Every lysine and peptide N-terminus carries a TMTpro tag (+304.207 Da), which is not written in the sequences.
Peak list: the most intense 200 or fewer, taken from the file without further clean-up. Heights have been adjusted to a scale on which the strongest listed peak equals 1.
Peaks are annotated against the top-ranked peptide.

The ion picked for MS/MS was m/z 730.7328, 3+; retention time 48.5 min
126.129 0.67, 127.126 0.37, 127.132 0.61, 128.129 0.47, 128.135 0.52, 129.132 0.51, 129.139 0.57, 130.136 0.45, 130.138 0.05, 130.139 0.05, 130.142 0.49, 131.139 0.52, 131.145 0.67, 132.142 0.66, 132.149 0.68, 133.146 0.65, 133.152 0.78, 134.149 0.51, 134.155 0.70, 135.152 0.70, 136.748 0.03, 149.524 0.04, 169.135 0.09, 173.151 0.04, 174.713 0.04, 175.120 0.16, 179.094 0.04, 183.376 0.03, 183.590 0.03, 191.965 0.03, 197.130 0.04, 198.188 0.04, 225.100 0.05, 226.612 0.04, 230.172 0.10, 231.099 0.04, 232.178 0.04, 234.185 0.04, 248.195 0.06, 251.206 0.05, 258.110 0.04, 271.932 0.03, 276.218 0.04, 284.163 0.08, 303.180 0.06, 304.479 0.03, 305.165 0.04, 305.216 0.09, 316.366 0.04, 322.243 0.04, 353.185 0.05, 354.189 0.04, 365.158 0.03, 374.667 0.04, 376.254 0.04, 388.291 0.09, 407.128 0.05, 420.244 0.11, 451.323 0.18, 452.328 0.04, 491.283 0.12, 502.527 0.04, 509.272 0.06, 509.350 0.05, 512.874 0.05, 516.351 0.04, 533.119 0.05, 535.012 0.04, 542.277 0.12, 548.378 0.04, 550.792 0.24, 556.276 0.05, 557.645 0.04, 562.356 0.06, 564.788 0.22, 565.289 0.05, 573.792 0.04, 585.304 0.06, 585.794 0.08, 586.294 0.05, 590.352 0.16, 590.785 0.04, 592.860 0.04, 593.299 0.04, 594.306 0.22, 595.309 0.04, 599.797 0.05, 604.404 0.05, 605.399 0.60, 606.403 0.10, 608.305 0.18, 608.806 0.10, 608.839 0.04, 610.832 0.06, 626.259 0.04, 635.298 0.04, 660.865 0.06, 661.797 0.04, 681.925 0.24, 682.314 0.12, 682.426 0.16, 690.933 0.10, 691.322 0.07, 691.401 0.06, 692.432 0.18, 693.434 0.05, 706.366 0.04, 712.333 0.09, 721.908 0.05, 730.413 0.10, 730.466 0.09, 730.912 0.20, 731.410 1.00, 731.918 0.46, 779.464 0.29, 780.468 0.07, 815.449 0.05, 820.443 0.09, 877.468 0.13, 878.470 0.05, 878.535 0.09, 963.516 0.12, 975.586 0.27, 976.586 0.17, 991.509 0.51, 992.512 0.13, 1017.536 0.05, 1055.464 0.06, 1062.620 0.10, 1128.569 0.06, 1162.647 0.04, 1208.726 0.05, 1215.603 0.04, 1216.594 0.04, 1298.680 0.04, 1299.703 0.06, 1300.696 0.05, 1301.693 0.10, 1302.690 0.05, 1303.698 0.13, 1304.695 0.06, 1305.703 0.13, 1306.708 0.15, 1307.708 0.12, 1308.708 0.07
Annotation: 126.129 (reporter ion) | 127.126 (reporter ion) | 127.132 (reporter ion) | 128.129 (reporter ion) | 128.135 (reporter ion) | 129.132 (reporter ion) | 129.139 (reporter ion) | 130.136 (reporter ion) | 130.138 (reporter ion) | 130.139 (reporter ion) | 130.142 (reporter ion) | 131.139 (reporter ion) | 131.145 (reporter ion) | 132.142 (reporter ion) | 132.149 (reporter ion) | 133.146 (reporter ion) | 133.152 (reporter ion) | 134.149 (reporter ion) | 134.155 (reporter ion) | 135.152 (reporter ion) | 169.135 (PV-CO internal) | 197.130 (PV internal) | 225.100 (HS internal) | 231.099 (TE internal) | 284.163 (SPV internal) | 305.216 (tag ion) | 420.244 (b1) | 451.323 (y1) | 452.328 (y1 iso1) | 491.283 (b2) | 556.276 (b8-NH3 2+) | 562.356 (a3) | 564.788 (b8 2+) | 565.289 (b8 2+ iso1) | 590.352 (b3) | 599.797 (b9-NH3 2+) | 605.399 (y3) | 606.403 (y3 iso1) | 608.305 (b9 2+) | 608.806 (b9 2+ iso1) | 691.401 (b4) | 692.432 (y4) | 693.434 (y4 iso1) | 706.366 (b11 2+) | 779.464 (y5) | 780.468 (y5 iso1) | 820.443 (b5) | 877.468 (b6) | 878.470 (b6 iso1) | 878.535 (y6) | 963.516 (a7) | 975.586 (y7) | 976.586 (y7 iso1) | 991.509 (b7) | 992.512 (b7 iso1) | 1062.620 (y8) | 1128.569 (b8) | 1215.603 (b9)
Best match: DAVTEGNHSPVSSPGK, 0.99
Mods: only the fixed ones
Chemical formula: C81[13C]14H154N22[15N]4O32
Explained intensity: 69%
Backbone bonds with an ion: 14 of 15
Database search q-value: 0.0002
Protein match: A-kinase anchor protein SPHKAP (Sphkap, Q6NSW3)
Protein positions: 1361-1376
Species: Mus musculus
Observed mass: 2189.177 Da
Order not fixed by the main ion series: P14-G15

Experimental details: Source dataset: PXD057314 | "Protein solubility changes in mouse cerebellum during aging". Biological source: Mus musculus. Sample details: run type: fraction series; material: cerebellum; fraction: 54. For digestion, trypsin was used. These are HCD spectra acquired on Orbitrap Exploris 480.